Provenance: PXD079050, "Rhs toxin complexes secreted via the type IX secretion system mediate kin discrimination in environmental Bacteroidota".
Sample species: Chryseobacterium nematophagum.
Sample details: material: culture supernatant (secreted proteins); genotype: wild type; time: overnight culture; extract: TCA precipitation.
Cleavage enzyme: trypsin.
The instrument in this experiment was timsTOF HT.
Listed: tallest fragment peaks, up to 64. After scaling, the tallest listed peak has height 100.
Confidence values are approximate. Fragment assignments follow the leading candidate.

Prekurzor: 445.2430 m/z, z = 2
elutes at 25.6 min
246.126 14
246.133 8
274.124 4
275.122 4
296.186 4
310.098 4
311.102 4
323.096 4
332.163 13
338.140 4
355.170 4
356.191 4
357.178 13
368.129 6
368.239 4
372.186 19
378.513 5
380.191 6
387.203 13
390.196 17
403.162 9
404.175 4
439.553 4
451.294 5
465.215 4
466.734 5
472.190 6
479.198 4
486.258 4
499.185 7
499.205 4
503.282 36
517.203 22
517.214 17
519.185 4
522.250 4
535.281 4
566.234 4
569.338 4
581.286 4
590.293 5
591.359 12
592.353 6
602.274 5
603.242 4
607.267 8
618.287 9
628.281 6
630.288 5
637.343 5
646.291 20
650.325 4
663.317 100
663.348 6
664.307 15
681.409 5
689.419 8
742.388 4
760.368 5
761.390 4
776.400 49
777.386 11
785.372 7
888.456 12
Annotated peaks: {"390.196": "y3", "503.282": "y4", "663.317": "y5", "332.163": "y5++", "776.400": "y6", "387.203": "b3", "372.186": "y3-H2O", "486.258": "y4-NH3", "646.291": "y5-NH3", "380.191": "y6-NH3++", "246.126": "internal-IC(cam)-CO", "274.124": "internal-IC(cam)", "357.178": "internal-IEN", "403.162": "internal-C(cam)IE"}
Assignment: IIC(cam)IENK
Reliability: 95%
Elemental formula: C38H68N10O12S | Calculated mass: 888.4739 Da | Stretches of unproven order: E5-K7